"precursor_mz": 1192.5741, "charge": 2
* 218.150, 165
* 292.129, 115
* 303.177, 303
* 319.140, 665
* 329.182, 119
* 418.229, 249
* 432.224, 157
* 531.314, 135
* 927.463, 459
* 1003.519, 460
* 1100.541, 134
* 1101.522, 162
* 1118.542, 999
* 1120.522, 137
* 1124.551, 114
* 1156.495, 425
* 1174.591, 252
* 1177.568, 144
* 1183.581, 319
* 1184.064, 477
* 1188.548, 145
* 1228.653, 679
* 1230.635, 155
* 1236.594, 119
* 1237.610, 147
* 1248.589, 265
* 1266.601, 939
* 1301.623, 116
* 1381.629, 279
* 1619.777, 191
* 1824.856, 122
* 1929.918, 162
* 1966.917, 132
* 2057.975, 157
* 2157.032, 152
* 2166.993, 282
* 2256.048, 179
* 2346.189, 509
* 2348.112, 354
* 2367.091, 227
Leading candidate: NGFIQSLKDDPSQSANLLAEAK and a calcium ion in place of two protons (+37.947 Da), position not fixed by the fragments
Estimated probability: 40%
What each peak is:
| m/z | ion |
|---|---|
| 1228.653 | y12 |
| 319.140 | b3 |
| 1184.064 | prec-NH3++ |
| 1003.519 | b9 |
| 1156.495 | b10 |
| 2166.993 | b20 |
| 1381.629 | y13 |
| 418.229 | y4 |
| 218.150 | y2 |
| 432.224 | b4 |
| 531.314 | y5 |
| 1966.917 | b18 |
| 1824.856 | y17 |
| 329.182 | y3-H2O |

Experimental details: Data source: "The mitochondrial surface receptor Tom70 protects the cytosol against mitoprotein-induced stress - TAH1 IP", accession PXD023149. Biological source: Saccharomyces cerevisiae. Recorded for this sample: material: cell lysate; extract: GFP-Trap immunoprecipitate. Digestion of the proteins employed trypsin. What were the spectra measured on? Q Exactive HF. These are deconvoluted peaks, so an ion of higher charge, the precursor included, can appear at its 1+ m/z.